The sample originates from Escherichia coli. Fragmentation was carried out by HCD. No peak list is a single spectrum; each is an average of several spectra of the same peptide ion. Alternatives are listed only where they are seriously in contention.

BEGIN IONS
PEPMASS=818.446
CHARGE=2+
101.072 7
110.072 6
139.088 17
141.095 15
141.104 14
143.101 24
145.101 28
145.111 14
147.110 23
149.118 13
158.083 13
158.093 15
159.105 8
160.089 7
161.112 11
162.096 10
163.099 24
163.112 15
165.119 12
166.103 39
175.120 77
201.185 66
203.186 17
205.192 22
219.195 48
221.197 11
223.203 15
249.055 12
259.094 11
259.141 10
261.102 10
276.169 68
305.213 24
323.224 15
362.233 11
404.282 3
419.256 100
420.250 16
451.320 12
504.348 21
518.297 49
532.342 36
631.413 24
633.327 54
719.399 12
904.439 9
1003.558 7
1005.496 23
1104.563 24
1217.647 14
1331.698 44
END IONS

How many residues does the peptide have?
Length: 12 residues.

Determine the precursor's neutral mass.
1634.877 Da, calculated as (m/z − 1.00728) × 2.

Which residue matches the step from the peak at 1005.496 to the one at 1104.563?
The gap comes to 99.067. The residue that fits is valine (V), residue mass 99.068.

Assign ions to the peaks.
175.120: y1 | 276.169: y2 | 518.297: y4 | 633.327: y5 | 904.439: y8 | 1005.496: y9 | 1104.563: y10 | 1217.647: y11 | 419.256: b1 | 532.342: b2 | 631.413: b3 | 158.093: y1-NH3 | 259.141: y2-NH3 | 504.348: a2 | 305.213: whole tag

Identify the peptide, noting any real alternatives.
1) (itraq8)-NIVTVGN(deam)DIETR [firm]

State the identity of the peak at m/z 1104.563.
mz=1104.563; ion=y10; description=the last 10 residues (VTVGNDIETR), charge 1+

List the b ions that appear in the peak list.
b1, b2 and b3.

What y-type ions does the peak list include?
y1, y2, y4, y5, y8, y9, y10 and y11.

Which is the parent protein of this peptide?
Metalloprotease PmbA (pmbA, P0AFK0), residues 421 to 432.